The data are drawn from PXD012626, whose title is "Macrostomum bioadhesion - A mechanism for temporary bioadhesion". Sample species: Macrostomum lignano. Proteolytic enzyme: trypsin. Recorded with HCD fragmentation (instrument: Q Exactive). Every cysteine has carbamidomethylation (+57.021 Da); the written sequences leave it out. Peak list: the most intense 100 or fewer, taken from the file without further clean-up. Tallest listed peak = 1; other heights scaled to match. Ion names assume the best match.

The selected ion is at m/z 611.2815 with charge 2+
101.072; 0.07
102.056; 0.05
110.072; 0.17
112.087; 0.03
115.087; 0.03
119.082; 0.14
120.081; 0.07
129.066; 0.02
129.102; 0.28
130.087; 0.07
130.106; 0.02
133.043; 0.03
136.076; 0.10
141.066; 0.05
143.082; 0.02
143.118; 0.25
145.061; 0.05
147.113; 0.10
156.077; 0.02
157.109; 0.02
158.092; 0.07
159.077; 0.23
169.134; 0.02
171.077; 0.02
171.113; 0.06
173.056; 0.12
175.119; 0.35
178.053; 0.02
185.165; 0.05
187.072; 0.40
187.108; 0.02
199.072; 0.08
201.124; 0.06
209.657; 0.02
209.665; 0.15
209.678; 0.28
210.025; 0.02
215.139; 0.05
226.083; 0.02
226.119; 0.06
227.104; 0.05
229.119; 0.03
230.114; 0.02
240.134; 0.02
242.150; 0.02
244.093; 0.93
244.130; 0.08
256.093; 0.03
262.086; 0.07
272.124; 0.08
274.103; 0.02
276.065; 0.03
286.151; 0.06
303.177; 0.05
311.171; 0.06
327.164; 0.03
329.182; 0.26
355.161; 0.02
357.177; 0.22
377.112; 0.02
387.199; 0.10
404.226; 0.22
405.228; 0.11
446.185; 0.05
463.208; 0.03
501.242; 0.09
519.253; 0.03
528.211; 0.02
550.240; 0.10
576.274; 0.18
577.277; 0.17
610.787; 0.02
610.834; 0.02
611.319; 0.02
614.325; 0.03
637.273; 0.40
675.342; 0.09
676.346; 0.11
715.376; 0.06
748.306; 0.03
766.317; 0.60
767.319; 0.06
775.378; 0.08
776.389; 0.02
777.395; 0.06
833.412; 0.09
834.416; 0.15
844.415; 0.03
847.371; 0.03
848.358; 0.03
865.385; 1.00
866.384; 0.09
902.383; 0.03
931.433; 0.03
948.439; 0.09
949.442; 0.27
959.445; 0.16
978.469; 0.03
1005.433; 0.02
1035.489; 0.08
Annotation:
m/z 101.072: Imm-Q
m/z 102.056: Imm-E
m/z 112.087: Imm-R-NH3
m/z 129.066: internal-AG
m/z 133.043: Imm-C(cam)
m/z 143.118: internal-GI-CO
m/z 157.109: y1-H2O
m/z 158.092: y1-NH3
m/z 159.077: a2
m/z 171.113: internal-GI
m/z 175.119: y1
m/z 187.072: b2
m/z 201.124: internal-VE-CO
m/z 226.083: b3-H2O
m/z 229.119: internal-VE
m/z 242.150: internal-AGI
m/z 244.093: b3
m/z 286.151: y2-NH3
m/z 303.177: y2
m/z 329.182: a4
m/z 357.177: b4
m/z 446.185: y3-NH3
m/z 463.208: y3
m/z 550.240: y4
m/z 637.273: y5
m/z 748.306: y6-H2O
m/z 766.317: y6
m/z 767.319: y6 isotope
m/z 847.371: y7-H2O
m/z 848.358: y7-NH3
m/z 865.385: y7
m/z 866.384: y7 isotope
m/z 978.469: y8
m/z 1035.489: y9
Candidates:
1) DAGIVESSCQR, 99%
Molecular formula: C47H80N16O20S; Mass error: +2.4 ppm; Intensity explained: 54%; Cleavages seen: 9 of 10; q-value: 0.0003